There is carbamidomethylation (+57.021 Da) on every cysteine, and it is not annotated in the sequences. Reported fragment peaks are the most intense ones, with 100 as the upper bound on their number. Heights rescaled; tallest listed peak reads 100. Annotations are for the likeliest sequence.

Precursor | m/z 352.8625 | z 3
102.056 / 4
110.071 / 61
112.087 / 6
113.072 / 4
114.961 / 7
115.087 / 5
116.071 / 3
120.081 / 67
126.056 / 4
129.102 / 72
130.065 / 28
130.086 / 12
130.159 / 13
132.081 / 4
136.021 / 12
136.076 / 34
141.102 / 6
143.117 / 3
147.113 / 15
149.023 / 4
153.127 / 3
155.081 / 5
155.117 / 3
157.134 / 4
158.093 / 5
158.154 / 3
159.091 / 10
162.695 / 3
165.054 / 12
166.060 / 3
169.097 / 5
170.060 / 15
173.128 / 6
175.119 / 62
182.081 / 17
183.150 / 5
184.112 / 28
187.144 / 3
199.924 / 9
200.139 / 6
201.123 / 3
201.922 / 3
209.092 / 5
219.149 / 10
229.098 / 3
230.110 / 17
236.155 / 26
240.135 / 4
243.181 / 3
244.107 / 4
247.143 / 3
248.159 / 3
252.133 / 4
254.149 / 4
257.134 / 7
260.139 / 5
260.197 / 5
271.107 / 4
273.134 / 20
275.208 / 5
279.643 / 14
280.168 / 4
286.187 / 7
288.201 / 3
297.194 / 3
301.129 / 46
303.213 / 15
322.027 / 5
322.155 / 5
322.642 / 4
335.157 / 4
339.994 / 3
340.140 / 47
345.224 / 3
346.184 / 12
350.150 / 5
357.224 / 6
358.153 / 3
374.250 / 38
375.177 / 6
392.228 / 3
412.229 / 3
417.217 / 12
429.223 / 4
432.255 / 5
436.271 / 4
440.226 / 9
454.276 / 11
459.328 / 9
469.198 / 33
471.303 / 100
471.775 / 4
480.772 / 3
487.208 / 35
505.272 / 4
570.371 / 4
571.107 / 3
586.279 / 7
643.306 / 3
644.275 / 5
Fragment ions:
ion	m/z
y1 +R	175.12
y2 +K	303.21
y3 +A	374.25
y4 +P	471.30
y4 2+	236.16
y5 +V	570.37
b2 +HY	301.13
b3 +W	487.21
b3 2+	244.11
b4 +V	586.28
y1-NH3	158.09
y2-NH3	286.19
y3-NH3	357.22
y4-NH3	454.28
b3-H2O	469.20
a2	273.13
int(PA-CO)	141.10
int(PA)	169.10
int(AK)	200.14
int(PAK)	297.19
int(YW-CO)	322.16
int(YW)	350.15
immonium H	110.07
immonium R-NH3	112.09
immonium Y	136.08
immonium W	159.09
Call: HYWVPAKR 0.99
Formula: C51H73N15O10
Theoretical neutral mass: 1055.5665 Da
Explained intensity: 47%
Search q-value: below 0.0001
Measured neutral mass: 1055.566 Da

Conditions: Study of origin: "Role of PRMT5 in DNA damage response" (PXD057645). Organism of origin: Homo sapiens. The sample: treatment: untreated. Peptides were generated by digestion with trypsin. Fragmentation: HCD; instrument: Orbitrap Exploris 240.